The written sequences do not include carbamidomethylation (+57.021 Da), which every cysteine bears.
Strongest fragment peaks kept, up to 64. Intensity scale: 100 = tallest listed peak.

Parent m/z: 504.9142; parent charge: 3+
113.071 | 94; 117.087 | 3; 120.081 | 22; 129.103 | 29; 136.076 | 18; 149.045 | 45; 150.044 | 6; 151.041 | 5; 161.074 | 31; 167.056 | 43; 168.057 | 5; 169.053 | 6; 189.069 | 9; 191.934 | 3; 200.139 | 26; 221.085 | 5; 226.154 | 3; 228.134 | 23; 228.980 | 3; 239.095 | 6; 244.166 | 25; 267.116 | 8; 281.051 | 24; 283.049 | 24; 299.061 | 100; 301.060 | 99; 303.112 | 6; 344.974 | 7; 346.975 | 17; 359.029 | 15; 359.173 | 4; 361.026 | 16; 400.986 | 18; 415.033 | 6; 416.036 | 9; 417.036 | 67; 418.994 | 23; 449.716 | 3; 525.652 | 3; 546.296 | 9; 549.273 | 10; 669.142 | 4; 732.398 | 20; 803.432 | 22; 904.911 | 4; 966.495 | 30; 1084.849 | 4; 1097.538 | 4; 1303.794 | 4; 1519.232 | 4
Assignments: y1-H2O 129.103; Imm-Y 136.076; a2 161.074; b2 189.069; b3 303.112; y4 546.296; y9 2+ 549.273; y6 732.398; y7 803.432; y8 966.495; y9 1097.538
Ranked matches:
  GMNLMYASVENRK 0.99
PTMs: none | Molecular formula: C63H105N19O20S2 | Calculated monoisotopic mass: 1511.7225 Da | Precursor mass error: -1.1 ppm | Share of listed intensity explained: 19% | Cleavages seen: 7 of 12 | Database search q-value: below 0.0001 | Protein: Adenosine 5'-phosphosulfate reductase (NVIE_012560, A0A060HFV9) | Residues: 109-121 | Precursor neutral mass: 1511.721 Da

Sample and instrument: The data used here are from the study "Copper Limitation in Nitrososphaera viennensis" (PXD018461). Species of origin: Nitrososphaera viennensis EN76. The sample: strain: EN76; material: cells; treatment: copper limitation (TETA chelator); time: 13 days; extract: TRIzol protein extract. Enzymatic digestion was performed using trypsin. Source instrument: Q Exactive Plus. Peaks come from MaxQuant's processed lists, in which most multiply charged fragments are given as 1+.